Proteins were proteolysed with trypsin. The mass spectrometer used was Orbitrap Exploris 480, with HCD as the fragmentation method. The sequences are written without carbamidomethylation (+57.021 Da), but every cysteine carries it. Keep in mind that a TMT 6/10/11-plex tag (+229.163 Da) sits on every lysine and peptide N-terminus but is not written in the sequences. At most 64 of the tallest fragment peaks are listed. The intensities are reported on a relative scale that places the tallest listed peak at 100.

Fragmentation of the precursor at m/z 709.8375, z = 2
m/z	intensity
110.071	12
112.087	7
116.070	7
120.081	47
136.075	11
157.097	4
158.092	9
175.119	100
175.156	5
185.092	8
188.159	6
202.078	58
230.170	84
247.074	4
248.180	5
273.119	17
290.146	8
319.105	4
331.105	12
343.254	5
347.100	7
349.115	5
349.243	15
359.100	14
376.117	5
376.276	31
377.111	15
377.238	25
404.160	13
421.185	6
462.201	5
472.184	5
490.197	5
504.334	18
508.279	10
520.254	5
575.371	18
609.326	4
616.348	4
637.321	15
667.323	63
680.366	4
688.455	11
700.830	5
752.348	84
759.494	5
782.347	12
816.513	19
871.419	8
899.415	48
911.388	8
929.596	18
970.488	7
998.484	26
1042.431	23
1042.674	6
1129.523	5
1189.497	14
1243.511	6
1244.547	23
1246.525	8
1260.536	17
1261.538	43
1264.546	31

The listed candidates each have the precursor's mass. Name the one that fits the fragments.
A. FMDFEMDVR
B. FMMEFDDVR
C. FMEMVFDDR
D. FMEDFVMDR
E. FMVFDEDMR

D, which is FMEDFVMDR. Matched b and y ion counts: 8 for A, 6 for B, 10 for C, 16 for D and 8 for E.

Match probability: 99%
Ion assignments: {"y1+": 175.119, "whole tag": 230.170, "b4+": 752.348, "y5+": 667.323, "b5+": 899.415, "imm F": 120.081, "b6+": 998.484, "b1+": 377.238, "y8+": 1042.431, "b8+": 1244.547, "y2-NH3+": 273.119, "b3+": 637.321, "a1+": 349.243, "y3-NH3+": 404.160, "y6+": 782.347, "b2+": 508.279, "y1-NH3+": 158.092, "y7+": 911.388, "y2+": 290.146, "a5+": 871.419, "a6+": 970.488, "imm R-NH3": 112.087, "y3+": 421.185, "int(MED)": 376.117, "b7+": 1129.523, "y4+": 520.254, "precursor-H2O++": 700.830, "a3+": 609.326, "int(MD)": 247.074}